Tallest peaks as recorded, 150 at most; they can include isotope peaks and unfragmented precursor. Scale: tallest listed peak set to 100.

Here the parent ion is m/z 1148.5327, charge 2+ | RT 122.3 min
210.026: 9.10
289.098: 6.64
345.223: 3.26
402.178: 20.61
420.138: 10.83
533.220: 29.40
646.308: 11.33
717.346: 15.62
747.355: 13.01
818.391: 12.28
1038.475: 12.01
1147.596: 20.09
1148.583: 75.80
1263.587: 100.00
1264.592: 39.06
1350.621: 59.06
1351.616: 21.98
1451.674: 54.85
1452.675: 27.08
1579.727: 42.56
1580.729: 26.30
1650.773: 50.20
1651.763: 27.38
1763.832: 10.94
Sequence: IC[Carbamidomethyl]QMLAQTSPQGYAGNC[Carbamidomethyl]AAVR (prob. 70%) / LC[Carbamidomethyl]QMLAQTSPQGYAGNC[Carbamidomethyl]AAVR (prob. 30%)
Observed mass: 2295.051 Da
Assigned peaks (best match): 345.22 [y3 +AVR], 747.36 [y7], 818.39 [y8 +A], 1038.48 [y10 +GY], 1263.59 [y12 +PQ], 1350.62 [y13 +S], 1451.67 [y14 +T], 1579.73 [y15 +Q], 1650.77 [y16 +A], 1763.83 [y17 +L], 402.18 [b3 +IC[Carbamidomethyl]Q], 533.22 [b4 +M], 646.31 [b5 +L], 717.35 [b6 +A], 289.10 [C[Carbamidomethyl]Q internal], 420.14 [C[Carbamidomethyl]QM internal], 1264.59 [y12 iso1], 1351.62 [y13 iso1], 1452.68 [y14 iso1], 1580.73 [y15 iso1], 1651.76 [y16 iso1]

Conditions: The biological material was derived from Pseudomonas putida KT2440. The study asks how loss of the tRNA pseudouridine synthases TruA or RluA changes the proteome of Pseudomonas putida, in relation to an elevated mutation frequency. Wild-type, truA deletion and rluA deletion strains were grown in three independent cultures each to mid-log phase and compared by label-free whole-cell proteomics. The sample: strain: PaW85 (KT2440 isogenic); material: whole cells; genotype: truA deletion; medium: M9 glucose + casamino acids; time: mid-log phase. Peptides were produced with trypsin as the protease. Tandem mass spectra were obtained on LTQ Orbitrap XL.